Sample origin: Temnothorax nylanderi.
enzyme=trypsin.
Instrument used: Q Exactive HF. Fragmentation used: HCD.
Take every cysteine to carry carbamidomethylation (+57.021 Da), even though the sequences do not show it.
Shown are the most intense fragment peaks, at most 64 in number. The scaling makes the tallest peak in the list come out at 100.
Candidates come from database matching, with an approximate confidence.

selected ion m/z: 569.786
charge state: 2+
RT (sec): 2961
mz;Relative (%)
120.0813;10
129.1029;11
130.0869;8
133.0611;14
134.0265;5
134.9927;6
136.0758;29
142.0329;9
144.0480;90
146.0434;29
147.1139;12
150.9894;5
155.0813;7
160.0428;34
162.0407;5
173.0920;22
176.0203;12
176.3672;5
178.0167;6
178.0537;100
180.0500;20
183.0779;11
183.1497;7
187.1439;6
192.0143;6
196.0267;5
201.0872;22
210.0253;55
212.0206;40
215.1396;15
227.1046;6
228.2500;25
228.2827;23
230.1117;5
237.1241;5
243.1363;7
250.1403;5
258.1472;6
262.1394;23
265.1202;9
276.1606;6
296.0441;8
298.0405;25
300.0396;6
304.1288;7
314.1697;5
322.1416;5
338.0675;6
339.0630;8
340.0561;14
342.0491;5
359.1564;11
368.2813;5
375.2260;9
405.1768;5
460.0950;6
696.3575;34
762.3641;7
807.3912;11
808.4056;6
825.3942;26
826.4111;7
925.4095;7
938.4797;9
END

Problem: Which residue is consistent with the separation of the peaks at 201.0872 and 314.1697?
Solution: They sit 113.0825 apart, and that matches leucine or isoleucine (L/I) (residue mass 113.0841).

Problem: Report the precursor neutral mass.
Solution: Neutral mass = 2 × (m/z − 1.00728) = 1137.557 Da.

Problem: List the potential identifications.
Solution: EALEGTYIDK
Posterior probability: 99%

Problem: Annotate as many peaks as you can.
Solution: 129.1029 is y1-18, 130.0869 is y1-17, 136.0758 is immonium Y, 147.1139 is y1, 173.0920 is a2, 183.0779 is b2-18, 201.0872 is b2, 262.1394 is y2, 304.1288 is int. GTY-18, 314.1697 is b3, 322.1416 is int. GTY, 375.2260 is y3, 696.3575 is y6, 807.3912 is y7-18, 825.3942 is y7, 938.4797 is y8